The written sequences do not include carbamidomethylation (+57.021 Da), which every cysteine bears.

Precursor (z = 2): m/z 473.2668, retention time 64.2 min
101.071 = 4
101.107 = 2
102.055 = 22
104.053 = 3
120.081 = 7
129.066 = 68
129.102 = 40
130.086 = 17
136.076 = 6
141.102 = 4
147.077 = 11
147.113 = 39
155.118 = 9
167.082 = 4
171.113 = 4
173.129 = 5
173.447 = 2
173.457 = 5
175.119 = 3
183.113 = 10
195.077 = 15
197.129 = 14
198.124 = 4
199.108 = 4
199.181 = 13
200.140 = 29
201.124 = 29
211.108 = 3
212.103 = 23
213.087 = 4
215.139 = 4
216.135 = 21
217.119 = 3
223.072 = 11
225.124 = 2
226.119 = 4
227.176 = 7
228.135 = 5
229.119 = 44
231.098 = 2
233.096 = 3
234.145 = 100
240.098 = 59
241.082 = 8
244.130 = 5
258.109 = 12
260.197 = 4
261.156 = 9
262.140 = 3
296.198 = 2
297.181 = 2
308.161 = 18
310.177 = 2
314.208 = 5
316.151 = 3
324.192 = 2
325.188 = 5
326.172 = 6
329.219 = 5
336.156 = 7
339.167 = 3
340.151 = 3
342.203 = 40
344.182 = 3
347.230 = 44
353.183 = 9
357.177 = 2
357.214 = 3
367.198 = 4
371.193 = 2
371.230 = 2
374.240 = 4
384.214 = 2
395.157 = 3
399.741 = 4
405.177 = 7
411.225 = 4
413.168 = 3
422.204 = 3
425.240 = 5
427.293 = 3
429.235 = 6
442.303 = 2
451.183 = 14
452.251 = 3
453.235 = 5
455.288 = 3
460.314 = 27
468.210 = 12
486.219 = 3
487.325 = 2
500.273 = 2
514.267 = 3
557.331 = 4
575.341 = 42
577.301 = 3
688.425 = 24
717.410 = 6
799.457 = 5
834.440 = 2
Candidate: EQIDLLSK
Probability correct: 99%
Mods: none | Elemental formula: C41H72N10O15 | Theoretical neutral mass: 944.5179 Da | Error: +1.3 ppm | Share of listed intensity explained: 62% | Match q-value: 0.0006 | From protein: Hydrolase, alpha/beta domain protein (HMPREF0397_0973, D5RCN8) | Position in protein: 29-36 | Order taken from the database: E1-Q2
Explained peaks:
y2: 234.145
b2-H2O: 240.098
int(ID): 229.119
y3: 347.230
y5: 575.341
int(IDL): 342.203
y1-H2O: 129.102
y1: 147.113
int(LS): 201.124
y4: 460.314
y6: 688.425
a1: 102.055
y2-H2O: 216.135
y1-NH3: 130.086
int(LL-CO): 199.181
b2: 258.109
b4-H2O: 468.210
int(LS-H2O): 183.113
b3-H2O: 353.183
b2-NH3: 241.082
int(LL): 227.176
int(DLLS): 429.235
int(LS-CO): 173.129
y3-H2O: 329.219
int(LLS): 314.208
y7-NH3: 799.457
y5-H2O: 557.331
y7-H2O++: 399.741
Q immonium: 101.071
b4: 486.219
y2-NH3: 217.119
int(IDLL): 455.288
int(LLS-H2O): 296.198
K immonium: 101.107
b3: 371.193
y4-H2O: 442.303
int(QID): 357.177

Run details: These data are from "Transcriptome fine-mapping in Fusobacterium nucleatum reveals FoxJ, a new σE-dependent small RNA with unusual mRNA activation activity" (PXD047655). organism=Fusobacterium nucleatum subsp. nucleatum ATCC 23726. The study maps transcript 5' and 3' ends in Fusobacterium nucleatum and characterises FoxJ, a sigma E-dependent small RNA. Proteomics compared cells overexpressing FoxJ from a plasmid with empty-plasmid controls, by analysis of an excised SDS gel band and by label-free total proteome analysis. Conditions of this sample: strain: ATCC 23726; material: cells; genome: NZ_CP028109.1. The digesting enzyme was trypsin. Instrument: Orbitrap Fusion; fragmentation: HCD.